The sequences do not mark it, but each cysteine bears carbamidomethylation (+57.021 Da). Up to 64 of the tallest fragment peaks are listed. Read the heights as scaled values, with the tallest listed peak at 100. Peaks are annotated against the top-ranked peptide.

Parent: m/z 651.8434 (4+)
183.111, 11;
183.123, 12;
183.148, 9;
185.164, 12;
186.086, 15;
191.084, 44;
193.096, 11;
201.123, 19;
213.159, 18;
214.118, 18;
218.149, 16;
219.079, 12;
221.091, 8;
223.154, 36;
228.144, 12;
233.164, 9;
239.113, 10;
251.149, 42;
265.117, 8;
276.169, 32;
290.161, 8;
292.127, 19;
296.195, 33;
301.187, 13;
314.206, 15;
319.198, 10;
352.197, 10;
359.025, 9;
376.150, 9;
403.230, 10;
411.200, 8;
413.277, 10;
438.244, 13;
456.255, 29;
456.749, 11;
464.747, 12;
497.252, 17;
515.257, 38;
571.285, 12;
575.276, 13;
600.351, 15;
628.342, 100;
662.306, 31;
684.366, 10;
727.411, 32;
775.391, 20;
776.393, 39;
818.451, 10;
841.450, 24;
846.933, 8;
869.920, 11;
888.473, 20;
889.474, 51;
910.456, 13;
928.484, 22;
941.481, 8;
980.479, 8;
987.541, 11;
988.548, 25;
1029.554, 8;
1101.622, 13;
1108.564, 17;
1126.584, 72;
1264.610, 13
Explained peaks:
y2	218.15
y3	319.20
y4	456.26
y5	571.29
y6	684.37
y8	928.48
y8 2+	464.75
y10	1126.58
y15 2+	846.93
b2	251.15
b3	352.20
b4	515.26
b5	628.34
b6	727.41
b7	841.45
b8 2+	456.75
y2-NH3	201.12
y3-H2O	301.19
y4-H2O	438.24
y10-H2O	1108.56
b4-H2O	497.25
a2	223.15
a5	600.35
internal LV-CO	185.16
internal NA	186.09
internal GY-CO	193.10
internal LV	213.16
internal VN	214.12
internal GY	221.09
internal HT	239.11
internal TY	265.12
internal FK	276.17
internal AGY	292.13
Candidate peptides:
  HITYLVNAAGYFKPTPFLDHTAK	0.99
Modifications: none; Formula: C124H182N30O32; Calculated mass: 2603.3536 Da; Precursor error: -3.5 ppm; Matched intensity: 59%; Bond coverage: 14 of 22; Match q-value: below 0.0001; Organism: Nitrospira moscoviensis; Measured neutral mass: 2603.344 Da
Probably co-isolated: VTIVLLSGDLDR [z=2] - b3 314.21, y3 403.23, b4 413.28, y5 575.28, y6 662.31, y7 775.39, y8 888.47, y9 987.54

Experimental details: Taxon: Nitrospira moscoviensis. The protease here was trypsin. Data were collected on Q Exactive.